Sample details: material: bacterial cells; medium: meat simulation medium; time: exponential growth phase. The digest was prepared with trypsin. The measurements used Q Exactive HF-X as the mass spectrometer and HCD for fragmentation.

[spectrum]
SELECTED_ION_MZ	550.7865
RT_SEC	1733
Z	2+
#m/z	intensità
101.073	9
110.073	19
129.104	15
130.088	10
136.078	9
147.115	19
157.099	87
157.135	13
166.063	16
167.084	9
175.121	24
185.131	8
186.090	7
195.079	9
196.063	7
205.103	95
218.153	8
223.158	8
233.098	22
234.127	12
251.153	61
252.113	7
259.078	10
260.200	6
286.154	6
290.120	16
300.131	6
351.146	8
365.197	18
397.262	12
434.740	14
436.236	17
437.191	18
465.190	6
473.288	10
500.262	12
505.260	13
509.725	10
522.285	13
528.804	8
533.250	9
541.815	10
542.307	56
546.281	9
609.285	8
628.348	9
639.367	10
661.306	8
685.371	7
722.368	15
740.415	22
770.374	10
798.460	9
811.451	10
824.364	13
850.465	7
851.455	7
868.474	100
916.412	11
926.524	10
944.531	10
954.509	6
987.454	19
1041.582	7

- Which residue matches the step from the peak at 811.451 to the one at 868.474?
  The step is 57.023; glycine (G) has residue mass 57.021 and matches it.

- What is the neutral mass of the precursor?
  With 1.00728 as the proton mass, (m/z − 1.00728) × 2 = 1099.558 Da.

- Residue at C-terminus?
  Lysine, symbol K.

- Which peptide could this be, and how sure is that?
  TMGATNQHLK (0.99)

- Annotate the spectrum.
  147.12 [y1 +K], 260.20 [y2 +L], 397.26 [y3 +H], 639.37 [y5 +NQ], 740.42 [y6 +T], 811.45 [y7 +A], 868.47 [y8 +G], 434.74 [y8^2], 500.26 [y9^2 +M], 233.10 [b2 +TM], 290.12 [b3 +G], 129.10 [y1-H2O], 130.09 [y1-NH3], 850.47 [y8-H2O], 851.46 [y8-NH3], 205.10 [a2], 101.07 [Q immonium], 110.07 [H immonium]

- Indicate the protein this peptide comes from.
  Single-stranded-DNA-specific exonuclease RecJ (C122C_0390, A0ABM9V2M9, Leuconostoc gasicomitatum), residues 501 to 510 (shared; other genes: 1).